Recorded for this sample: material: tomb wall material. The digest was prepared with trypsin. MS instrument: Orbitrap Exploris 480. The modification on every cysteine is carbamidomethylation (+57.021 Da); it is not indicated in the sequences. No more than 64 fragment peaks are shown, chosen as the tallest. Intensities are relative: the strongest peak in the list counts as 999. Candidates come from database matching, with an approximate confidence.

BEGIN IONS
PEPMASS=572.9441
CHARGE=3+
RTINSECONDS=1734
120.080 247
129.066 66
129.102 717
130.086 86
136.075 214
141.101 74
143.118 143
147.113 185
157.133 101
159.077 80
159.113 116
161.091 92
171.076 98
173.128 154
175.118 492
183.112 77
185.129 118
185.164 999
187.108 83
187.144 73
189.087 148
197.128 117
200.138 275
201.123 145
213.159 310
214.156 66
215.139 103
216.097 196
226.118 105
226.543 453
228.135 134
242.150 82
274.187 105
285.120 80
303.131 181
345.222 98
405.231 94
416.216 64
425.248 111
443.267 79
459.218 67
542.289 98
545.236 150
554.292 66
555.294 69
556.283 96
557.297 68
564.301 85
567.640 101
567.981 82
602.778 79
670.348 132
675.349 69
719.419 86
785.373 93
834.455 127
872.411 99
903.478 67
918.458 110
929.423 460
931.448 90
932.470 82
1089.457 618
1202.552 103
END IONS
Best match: VVTTNICGSDQHMVR
Est. probability: 55%
Other possibilities: LVTSNICGSDQHMVR, 30%
Different peptides fit this precursor.
Precursor neutral mass: 1715.810 Da
Assigned peaks under the best match:
175.118  y1
274.187  y2
405.231  y3
416.216  int(VTTN)
542.289  y4
545.236  y9^2
670.348  y5
785.373  y6
872.411  y7
929.423  y8
1089.457  y9
1202.552  y10